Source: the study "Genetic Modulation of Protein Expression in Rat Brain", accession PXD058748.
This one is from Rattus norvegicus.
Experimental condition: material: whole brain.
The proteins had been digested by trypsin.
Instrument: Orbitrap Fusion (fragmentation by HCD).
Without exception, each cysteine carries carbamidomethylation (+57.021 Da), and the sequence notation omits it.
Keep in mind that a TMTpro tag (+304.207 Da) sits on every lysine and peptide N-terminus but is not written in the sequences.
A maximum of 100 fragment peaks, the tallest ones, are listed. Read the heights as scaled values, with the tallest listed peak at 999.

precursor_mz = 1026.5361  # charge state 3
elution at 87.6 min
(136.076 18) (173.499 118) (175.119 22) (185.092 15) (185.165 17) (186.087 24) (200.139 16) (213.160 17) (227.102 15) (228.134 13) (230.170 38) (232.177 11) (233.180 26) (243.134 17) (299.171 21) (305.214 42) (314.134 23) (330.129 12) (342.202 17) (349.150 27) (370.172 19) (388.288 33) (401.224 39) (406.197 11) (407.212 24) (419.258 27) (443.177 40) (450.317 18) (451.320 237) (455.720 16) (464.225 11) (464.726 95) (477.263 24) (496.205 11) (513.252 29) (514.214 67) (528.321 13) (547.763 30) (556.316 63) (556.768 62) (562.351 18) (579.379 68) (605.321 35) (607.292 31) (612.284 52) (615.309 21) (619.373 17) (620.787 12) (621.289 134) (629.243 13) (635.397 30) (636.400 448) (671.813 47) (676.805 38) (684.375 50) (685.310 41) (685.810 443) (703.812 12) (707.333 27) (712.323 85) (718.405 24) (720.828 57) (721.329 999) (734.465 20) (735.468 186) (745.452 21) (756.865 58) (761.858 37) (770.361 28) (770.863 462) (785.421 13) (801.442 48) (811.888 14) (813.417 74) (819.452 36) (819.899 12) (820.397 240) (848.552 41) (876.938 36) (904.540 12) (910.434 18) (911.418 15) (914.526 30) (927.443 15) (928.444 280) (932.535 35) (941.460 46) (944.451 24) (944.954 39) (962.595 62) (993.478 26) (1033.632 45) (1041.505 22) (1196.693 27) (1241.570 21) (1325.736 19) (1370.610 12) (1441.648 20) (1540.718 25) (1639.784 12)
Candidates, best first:
1. NHQEDPSEEAVVLEYANLVGQK	0.99
Chemical formula: C122[13C]14H215N31[15N]4O45
Precursor mass error: -3.2 ppm
Share of listed intensity explained: 81%
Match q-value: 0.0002
Protein match: Arginyl-tRNA--protein transferase 1 (Ate1, A0A8I6AL43)
Protein positions: 532-553
Protein's organism: Rattus norvegicus
Observed mass: 3076.586 Da
What each peak is: imm(Y) at 136.076, int. PS at 185.092, int. VL-CO at 185.165, int. AN at 186.087, int. NL-CO at 200.139, int. VL at 213.160, int. NL at 228.134, int. LE at 243.134, int. ANL at 299.171, whole tag at 305.214, int. PSE at 314.134, int. EEA at 330.129, int. VLE at 342.202, int. YAN at 349.150, int. LEY at 406.197, b4^2 at 407.212, b1 at 419.258, int. PSEE at 443.177, y1 at 451.320, b5-H2O^2 at 455.720, b5^2 at 464.726, b6^2 at 513.252, int. PSEEA at 514.214, a2 at 528.321, b7-H2O^2 at 547.763, b2 at 556.316, b7^2 at 556.768, y2-NH3 at 562.351, y2 at 579.379, b8-H2O^2 at 612.284, y3-NH3 at 619.373, b8^2 at 621.289, y3 at 636.400, b9-H2O^2 at 676.805, b3 at 684.375, b9^2 at 685.810, b10-H2O^2 at 712.323, b10^2 at 721.329, y4 at 735.468, b11-H2O^2 at 761.858, b11^2 at 770.863, a4 at 785.421, b12-NH3^2 at 811.888, b4 at 813.417, b12^2 at 820.397, y5 at 848.552, b13^2 at 876.938, b5-H2O at 910.434, b5-NH3 at 911.418, b5 at 928.444, b14^2 at 941.460, y6 at 962.595, y7 at 1033.632, y8 at 1196.693, b8 at 1241.570, y9 at 1325.736, b9 at 1370.610, b10 at 1441.648, b11 at 1540.718, b12 at 1639.784